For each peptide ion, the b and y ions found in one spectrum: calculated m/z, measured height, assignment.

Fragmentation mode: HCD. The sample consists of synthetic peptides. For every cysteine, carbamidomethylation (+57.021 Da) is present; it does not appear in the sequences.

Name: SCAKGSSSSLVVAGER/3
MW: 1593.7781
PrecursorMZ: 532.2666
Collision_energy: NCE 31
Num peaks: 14
175.119 17 y(1)
248.070 3 b(2)
266.148 2 y(5)(2+)
361.183 29 y(3)
426.679 5 b(9)(2+)
432.220 69 y(4)
483.221 7 b(10)(2+)
531.289 100 y(5)
532.756 76 b(11)(2+)
630.357 44 y(6)
743.441 9 y(7)
852.352 18 b(9)
965.436 29 b(10)
1064.504 10 b(11)

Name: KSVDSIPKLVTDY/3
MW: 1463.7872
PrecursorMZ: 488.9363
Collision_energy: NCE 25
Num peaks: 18
182.081 67 y(1)
216.134 1 b(2)
297.108 19 y(2)
315.203 1 b(3)
315.676 1 b(6)(2+)
398.156 3 y(3)
418.232 25 y(7)(2+)
430.230 6 b(4)
484.792 3 b(9)(2+)
517.262 42 b(5)
534.327 7 b(10)(2+)
584.850 6 b(11)(2+)
610.308 1 y(5)
630.346 32 b(6)
642.364 100 b(12)(2+)
727.398 1 b(7)
835.456 34 y(7)
855.493 2 b(8)

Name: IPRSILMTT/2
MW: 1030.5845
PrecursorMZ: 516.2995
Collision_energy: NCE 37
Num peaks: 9
120.066 53 y(1)
221.113 45 y(2)
454.277 11 b(4)
456.770 5 b(8)(2+)
567.361 44 b(5)
680.445 100 b(6)
811.486 91 b(7)
912.534 11 b(8)
918.508 16 y(8)

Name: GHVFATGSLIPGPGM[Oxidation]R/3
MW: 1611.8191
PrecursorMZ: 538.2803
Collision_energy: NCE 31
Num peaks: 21
175.119 5 y(1)
195.088 4 b(2)
238.618 4 y(4)(2+)
267.129 1 y(5)(2+)
294.156 7 b(3)
307.158 1 b(6)(2+)
315.655 56 y(6)(2+)
372.197 1 y(7)(2+)
379.185 4 b(8)(2+)
435.727 1 b(9)(2+)
441.224 3 b(4)
476.229 9 y(4)
512.262 9 b(5)
533.250 12 y(5)
613.309 6 b(6)
630.303 100 y(6)
670.331 8 b(7)
743.387 4 y(7)
757.363 25 b(8)
870.447 27 b(9)
983.531 6 b(10)

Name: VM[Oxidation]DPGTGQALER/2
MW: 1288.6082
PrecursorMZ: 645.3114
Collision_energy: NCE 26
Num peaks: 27
175.119 5 y(1)
247.111 47 b(2)
304.162 6 y(2)
337.185 1 y(6)(2+)
362.138 69 b(3)
387.709 1 y(7)(2+)
416.220 1 y(8)(2+)
417.246 5 y(3)
459.191 1 b(4)
464.746 34 y(9)(2+)
488.283 7 y(4)
516.212 2 b(5)
522.259 23 y(10)(2+)
595.777 18 y(11)(2+)
616.341 3 y(5)
617.260 5 b(6)
673.363 16 y(6)
674.281 1 b(7)
774.410 5 y(7)
802.340 2 b(8)
831.432 8 y(8)
873.377 2 b(9)
928.485 100 y(9)
986.461 2 b(10)
1043.512 64 y(10)
1115.504 1 b(11)
1190.547 1 y(11)

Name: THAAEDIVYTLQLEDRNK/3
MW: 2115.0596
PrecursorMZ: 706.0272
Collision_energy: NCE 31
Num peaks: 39
147.113 3 y(1)
209.132 1 y(3)(2+)
239.114 100 b(2)
261.156 4 y(2)
266.646 1 y(4)(2+)
310.151 34 b(3)
331.167 2 y(5)(2+)
369.674 3 b(7)(2+)
381.188 7 b(4)
387.709 3 y(6)(2+)
417.257 24 y(3)
419.209 7 b(8)(2+)
451.738 5 y(7)(2+)
500.740 6 b(9)(2+)
508.280 9 y(8)(2+)
510.231 6 b(5)
532.284 17 y(4)
551.264 8 b(10)(2+)
558.804 7 y(9)(2+)
625.258 32 b(6)
640.336 13 y(10)(2+)
661.326 34 y(5)
689.870 6 y(11)(2+)
738.342 55 b(7)
746.412 8 y(12)(2+)
774.410 47 y(6)
803.925 3 y(13)(2+)
837.410 54 b(8)
868.447 9 y(14)(2+)
902.469 45 y(7)
903.965 18 y(15)(2+)
939.484 44 y(16)(2+)
1000.473 14 b(9)
1015.553 26 y(8)
1101.521 7 b(10)
1116.601 29 y(9)
1214.605 1 b(11)
1279.664 27 y(10)
1378.733 8 y(11)

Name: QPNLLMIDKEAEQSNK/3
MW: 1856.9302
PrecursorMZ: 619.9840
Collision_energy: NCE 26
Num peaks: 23
147.113 6 y(1)
226.119 7 b(2)
261.156 10 y(2)
338.667 1 y(6)(2+)
348.188 8 y(3)
467.235 13 y(8)(2+)
476.246 9 y(4)
524.749 24 y(9)(2+)
581.291 38 y(10)(2+)
591.813 4 b(10)(2+)
605.289 13 y(5)
646.811 100 y(11)(2+)
676.326 20 y(6)
703.353 95 y(12)(2+)
759.895 16 y(13)(2+)
799.398 1 b(14)(2+)
805.369 20 y(7)
816.917 20 y(14)(2+)
856.420 2 b(15)(2+)
865.443 2 y(15)(2+)
933.464 4 y(8)
1048.491 9 y(9)
1161.575 2 y(10)

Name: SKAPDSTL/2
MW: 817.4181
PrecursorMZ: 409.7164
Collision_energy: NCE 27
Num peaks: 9
132.102 100 y(1)
216.134 41 b(2)
233.150 43 y(2)
287.171 16 b(3)
499.251 25 b(5)
532.261 17 y(5)
586.283 24 b(6)
603.298 23 y(6)
687.331 47 b(7)

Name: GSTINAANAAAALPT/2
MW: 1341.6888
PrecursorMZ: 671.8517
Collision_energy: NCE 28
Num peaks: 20
120.066 1 y(1)
217.118 100 y(2)
246.108 1 b(3)
330.202 4 y(3)
359.193 1 b(4)
401.239 1 y(4)
473.235 1 b(5)
543.314 1 y(6)
544.273 1 b(6)
614.351 1 y(7)
615.310 1 b(7)
728.394 1 y(8)
799.431 1 y(9)
800.390 2 b(9)
870.468 1 y(10)
871.427 2 b(10)
942.464 3 b(11)
984.511 1 y(11)
1013.501 5 b(12)
1126.585 3 b(13)

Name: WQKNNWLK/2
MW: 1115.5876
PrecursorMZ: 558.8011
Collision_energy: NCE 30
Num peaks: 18
147.113 48 y(1)
260.197 22 y(2)
279.145 1 b(4)(2+)
315.145 26 b(2)
401.732 7 y(6)(2+)
429.206 7 b(6)(2+)
443.240 2 b(3)
446.276 8 y(3)
465.761 9 y(7)(2+)
485.748 3 b(7)(2+)
557.283 3 b(4)
560.319 8 y(4)
671.326 6 b(5)
674.362 49 y(5)
802.457 100 y(6)
857.405 30 b(6)
930.516 27 y(7)
970.489 7 b(7)

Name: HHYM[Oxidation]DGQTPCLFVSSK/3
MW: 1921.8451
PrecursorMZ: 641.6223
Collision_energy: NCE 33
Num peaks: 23
147.113 11 y(1)
234.145 10 y(2)
275.125 39 b(2)
293.116 6 b(4)(2+)
321.177 29 y(3)
350.629 25 b(5)(2+)
379.140 24 b(6)(2+)
420.245 18 y(4)
438.188 13 b(3)
443.169 20 b(7)(2+)
469.244 62 y(8)(2+)
493.693 10 b(8)(2+)
519.768 4 y(9)(2+)
567.314 23 y(5)
585.224 13 b(4)
680.398 25 y(6)
700.251 11 b(5)
757.272 22 b(6)
840.428 30 y(7)
885.331 24 b(7)
937.481 100 y(8)
986.378 10 b(8)
1038.529 10 y(9)

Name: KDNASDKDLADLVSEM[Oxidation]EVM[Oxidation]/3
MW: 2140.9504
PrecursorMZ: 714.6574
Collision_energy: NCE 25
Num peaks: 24
166.053 100 y(1)
244.129 2 b(2)
265.122 21 y(2)
394.164 2 y(3)
494.241 2 b(9)(2+)
516.241 1 b(5)
529.759 3 b(10)(2+)
541.200 3 y(4)
587.273 7 b(11)(2+)
631.268 3 b(6)
643.815 14 b(12)(2+)
693.349 34 b(13)(2+)
736.865 5 b(14)(2+)
757.274 6 y(6)
759.363 2 b(7)
801.386 12 b(15)(2+)
856.343 3 y(7)
874.390 4 b(8)
874.904 17 b(16)(2+)
939.425 60 b(17)(2+)
987.474 3 b(9)
988.959 36 b(18)(2+)
1286.622 2 b(12)
1385.691 3 b(13)

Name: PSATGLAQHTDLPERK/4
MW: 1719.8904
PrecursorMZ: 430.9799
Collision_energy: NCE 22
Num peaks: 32
147.113 3 y(1)
152.111 4 y(2)(2+)
185.092 11 b(2)
256.129 3 b(3)
265.158 30 y(4)(2+)
303.214 2 y(2)
321.700 60 y(5)(2+)
332.514 7 y(8)(3+)
375.200 2 y(9)(3+)
398.879 12 y(10)(3+)
414.198 14 b(5)
429.738 7 y(7)(2+)
432.257 4 y(3)
436.574 3 y(11)(3+)
455.581 4 y(12)(3+)
482.746 3 b(10)(2+)
489.263 19 y(13)(3+)
498.267 26 y(8)(2+)
512.943 13 y(14)(3+)
527.282 15 b(6)
529.309 35 y(4)
540.259 100 b(11)(2+)
541.953 16 y(15)(3+)
562.296 12 y(9)(2+)
596.801 10 b(12)(2+)
597.815 39 y(10)(2+)
598.320 23 b(7)
654.357 4 y(11)(2+)
682.868 22 y(12)(2+)
709.849 2 b(14)(2+)
733.392 20 y(13)(2+)
858.468 2 y(7)

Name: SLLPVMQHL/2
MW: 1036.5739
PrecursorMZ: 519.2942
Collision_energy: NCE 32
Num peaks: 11
132.102 5 y(1)
201.123 81 b(2)
269.161 28 y(2)
314.207 6 b(3)
362.694 52 y(6)(2+)
397.219 6 y(3)
419.236 7 y(7)(2+)
528.260 31 y(4)
627.328 15 y(5)
724.381 100 y(6)
837.465 12 y(7)